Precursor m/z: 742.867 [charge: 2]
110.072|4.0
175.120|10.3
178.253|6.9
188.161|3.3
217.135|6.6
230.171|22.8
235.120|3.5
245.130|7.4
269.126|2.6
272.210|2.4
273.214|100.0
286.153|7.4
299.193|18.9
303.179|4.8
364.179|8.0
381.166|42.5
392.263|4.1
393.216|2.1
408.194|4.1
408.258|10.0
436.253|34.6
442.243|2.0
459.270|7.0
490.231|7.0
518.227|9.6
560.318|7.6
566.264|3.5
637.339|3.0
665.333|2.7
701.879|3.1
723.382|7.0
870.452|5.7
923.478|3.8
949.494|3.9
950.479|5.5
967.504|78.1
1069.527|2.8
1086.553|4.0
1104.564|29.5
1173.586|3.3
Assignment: [+229.1629]-C[+47.9847]HPFYTGVQR
Reliability: very likely
Calculated monoisotopic mass: 1483.7081 Da | Intensity explained: 58% | Bond coverage: 8 of 9 | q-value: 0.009 | Source protein: Large ribosomal subunit protein bL31 (rpmE, B8FZ78) | Residues: 39-48 | Observed mass: 1483.719 Da
Matched peaks:
110.072|4.0 "imm(H)"
175.120|10.3 "y1"
178.253|6.9 "?"
188.161|3.3 "?"
217.135|6.6 "internal PF-28"
230.171|22.8 "cleaved tag"
235.120|3.5 "internal HP"
245.130|7.4 "internal PF"
269.126|2.6 "?"
272.210|2.4 "?"
273.214|100.0 "?"
286.153|7.4 "y2-17"
299.193|18.9 "?"
303.179|4.8 "y2"
364.179|8.0 "?"
381.166|42.5 "b1"
392.263|4.1 "?"
393.216|2.1 "?"
408.194|4.1 "internal PFY"
408.258|10.0 "?"
436.253|34.6 "?"
442.243|2.0 "y4-17"
459.270|7.0 "y4"
490.231|7.0 "a2"
518.227|9.6 "b2"
560.318|7.6 "y5"
566.264|3.5 "internal PFYTG"
637.339|3.0 "?"
665.333|2.7 "internal PFYTGV"
701.879|3.1 "?"
723.382|7.0 "y6"
870.452|5.7 "y7"
923.478|3.8 "?"
949.494|3.9 "y8-18"
950.479|5.5 "y8-17"
967.504|78.1 "y8"
1069.527|2.8 "?"
1086.553|4.0 "y9-18"
1104.564|29.5 "y9"
1173.586|3.3 "?"

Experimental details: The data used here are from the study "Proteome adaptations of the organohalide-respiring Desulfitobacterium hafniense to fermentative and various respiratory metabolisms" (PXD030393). The material is from Desulfitobacterium hafniense DCB-2. Experimental condition: strain: DCB-2; material: cells; extract: OFF-Gel peptide fraction; fraction: 09. Digestion was done with trypsin. The fragmentation method was HCD, and the measurements were made on Orbitrap Fusion Lumos.